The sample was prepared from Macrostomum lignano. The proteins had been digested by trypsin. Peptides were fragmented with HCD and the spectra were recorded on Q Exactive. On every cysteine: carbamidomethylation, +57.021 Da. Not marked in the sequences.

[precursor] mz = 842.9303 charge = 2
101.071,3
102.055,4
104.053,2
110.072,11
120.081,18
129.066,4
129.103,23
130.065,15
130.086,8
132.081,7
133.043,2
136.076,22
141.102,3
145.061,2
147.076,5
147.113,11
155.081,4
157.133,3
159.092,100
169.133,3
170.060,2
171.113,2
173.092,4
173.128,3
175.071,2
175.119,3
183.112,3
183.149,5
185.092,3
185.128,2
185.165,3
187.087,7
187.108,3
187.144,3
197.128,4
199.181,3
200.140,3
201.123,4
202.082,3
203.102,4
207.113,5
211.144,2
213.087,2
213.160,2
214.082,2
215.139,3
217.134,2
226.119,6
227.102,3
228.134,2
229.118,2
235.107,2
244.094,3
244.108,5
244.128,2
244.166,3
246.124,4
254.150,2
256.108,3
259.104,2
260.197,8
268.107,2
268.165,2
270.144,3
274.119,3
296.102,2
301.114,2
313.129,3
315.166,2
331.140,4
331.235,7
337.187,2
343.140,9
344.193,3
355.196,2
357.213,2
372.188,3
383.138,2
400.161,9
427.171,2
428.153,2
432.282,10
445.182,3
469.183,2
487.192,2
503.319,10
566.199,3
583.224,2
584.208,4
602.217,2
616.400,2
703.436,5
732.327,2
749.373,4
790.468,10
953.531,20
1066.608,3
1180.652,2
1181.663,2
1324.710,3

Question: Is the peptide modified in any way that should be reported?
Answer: None.

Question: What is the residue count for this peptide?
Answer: A total of 16 residues.

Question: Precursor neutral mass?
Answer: That works out to 1683.846 Da: (m/z − 1.00728) × 2.

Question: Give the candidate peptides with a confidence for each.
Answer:
1) SSWGSNIYSSIATALK (99%)

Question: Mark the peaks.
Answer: 147.113 (y1); 260.197 (y2); 331.235 (y3); 432.282 (y4); 503.319 (y5); 616.400 (y6); 703.436 (y7); 790.468 (y8); 953.531 (y9); 1066.608 (y10); 1180.652 (y11); 1324.710 (y13); 175.071 (b2); 732.327 (b7); 129.103 (y1-H2O); 130.086 (y1-NH3); 343.140 (b3-H2O); 400.161 (b4-H2O); 487.192 (b5-H2O); 602.217 (b6-NH3); 147.076 (a2); 145.061 (internal GS); 155.081 (internal AT-H2O); 157.133 (internal IA-CO); 173.092 (internal AT); 173.128 (internal SI-CO); 183.112 (internal SI-H2O); 185.128 (internal IA); 200.140 (internal NI-CO); 201.123 (internal SI); 202.082 (internal SN); 226.119 (internal ATA-H2O); 228.134 (internal NI); 244.108 (internal WG); 244.128 (internal ATA); 246.124 (internal SW-CO); 256.108 (internal SW-H2O); 259.104 (internal GSN); 274.119 (internal SW); 313.129 (internal SWG-H2O); 315.166 (internal SNI); 331.140 (internal SWG); 357.213 (internal IATA); 372.188 (internal GSNI); 445.182 (internal WGSN); 136.076 (immonium Y); 159.092 (immonium W); 1181.663 (y11 iso1)

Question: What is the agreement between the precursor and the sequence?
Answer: Calculated m/z: 842.9307; error: -0.4 ppm.